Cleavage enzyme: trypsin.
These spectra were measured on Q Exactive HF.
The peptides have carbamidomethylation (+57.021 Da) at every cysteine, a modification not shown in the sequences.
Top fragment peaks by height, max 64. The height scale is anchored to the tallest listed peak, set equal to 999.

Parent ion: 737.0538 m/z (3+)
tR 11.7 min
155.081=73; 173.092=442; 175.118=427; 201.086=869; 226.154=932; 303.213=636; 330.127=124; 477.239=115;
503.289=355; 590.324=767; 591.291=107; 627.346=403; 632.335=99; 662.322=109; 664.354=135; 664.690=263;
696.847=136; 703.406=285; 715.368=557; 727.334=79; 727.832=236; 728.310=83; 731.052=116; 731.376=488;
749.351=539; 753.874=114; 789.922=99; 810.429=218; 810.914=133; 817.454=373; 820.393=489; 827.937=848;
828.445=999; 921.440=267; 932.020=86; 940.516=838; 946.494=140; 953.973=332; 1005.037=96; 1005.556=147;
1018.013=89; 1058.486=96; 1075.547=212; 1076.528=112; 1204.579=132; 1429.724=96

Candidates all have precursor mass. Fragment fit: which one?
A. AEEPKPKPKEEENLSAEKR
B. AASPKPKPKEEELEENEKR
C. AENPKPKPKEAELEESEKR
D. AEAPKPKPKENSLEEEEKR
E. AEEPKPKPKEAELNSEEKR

A, that is, AEEPKPKPKEEENLSAEKR. Series b and y, matched ions: 23 for A, 4 for B, 6 for C, 6 for D and 15 for E.

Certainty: confident
Ions assigned: 173.092 = a2 | 175.118 = y1 | 201.086 = b2 | 226.154 = internal-PK | 303.213 = y2 | 330.127 = b3 | 503.289 = y4 | 590.324 = y5 | 627.346 = y16 3+ | 632.335 = b11 2+ | 696.847 = b12 2+ | 703.406 = y6 | 715.368 = y12 2+ | 731.052 = prec-H2O 3+ | 731.376 = prec-NH3 3+ | 753.874 = b13 2+ | 810.429 = b14 2+ | 817.454 = y7 | 827.937 = y14 2+ | 828.445 = y14 2+ isotope | 940.516 = y16 2+ | 946.494 = y8 | 953.973 = b17 2+ | 1005.037 = y17 2+ | 1005.556 = b9 | 1018.013 = b18 2+ | 1075.547 = y9 | 1204.579 = y10 | 1429.724 = y12
Further peaks fit a co-eluting peptide: TEKEETAEGTNTTASANGSASR (3+, m/z 738.00): 477.239 = y5 | 662.322 = y7 | 749.351 = y8 | 820.393 = y9 | 921.440 = y10